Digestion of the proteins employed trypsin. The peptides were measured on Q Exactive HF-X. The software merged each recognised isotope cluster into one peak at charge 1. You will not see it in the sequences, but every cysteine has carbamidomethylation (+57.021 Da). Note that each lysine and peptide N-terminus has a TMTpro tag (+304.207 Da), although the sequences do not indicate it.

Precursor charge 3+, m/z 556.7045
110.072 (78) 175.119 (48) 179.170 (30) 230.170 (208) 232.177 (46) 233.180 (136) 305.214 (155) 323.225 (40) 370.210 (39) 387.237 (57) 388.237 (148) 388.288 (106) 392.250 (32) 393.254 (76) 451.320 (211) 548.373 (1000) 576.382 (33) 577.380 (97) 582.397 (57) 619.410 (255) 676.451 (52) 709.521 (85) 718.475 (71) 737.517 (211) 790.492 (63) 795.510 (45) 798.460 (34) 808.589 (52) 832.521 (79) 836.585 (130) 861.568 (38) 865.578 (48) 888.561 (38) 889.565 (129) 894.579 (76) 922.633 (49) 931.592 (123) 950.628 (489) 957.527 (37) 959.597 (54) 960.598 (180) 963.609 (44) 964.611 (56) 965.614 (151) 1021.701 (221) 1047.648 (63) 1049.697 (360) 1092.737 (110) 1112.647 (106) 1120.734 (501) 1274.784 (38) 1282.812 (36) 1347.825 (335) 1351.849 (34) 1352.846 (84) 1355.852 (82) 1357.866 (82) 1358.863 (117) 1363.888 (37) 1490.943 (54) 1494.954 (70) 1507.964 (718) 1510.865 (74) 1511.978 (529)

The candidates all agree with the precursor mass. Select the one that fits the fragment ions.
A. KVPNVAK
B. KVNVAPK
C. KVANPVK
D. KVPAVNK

It's B: KVNVAPK. Ion types: b and y; matched: 5 for A, 11 for B, 5 for C and 5 for D.

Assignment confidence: 99%
Annotation: y(1) = 451.320 | y(2) = 548.373 | y(3) = 619.410 | y(4) = 718.475 | y(5) = 832.521 | y(6) = 931.592 | b(1) = 737.517 | b(2) = 836.585 | b(3) = 950.628 | b(4) = 1049.697 | b(5) = 1120.734 | a(1) = 709.521 | a(2) = 808.589 | a(3) = 922.633 | a(4) = 1021.701 | a(5) = 1092.737 | tag ion = 305.214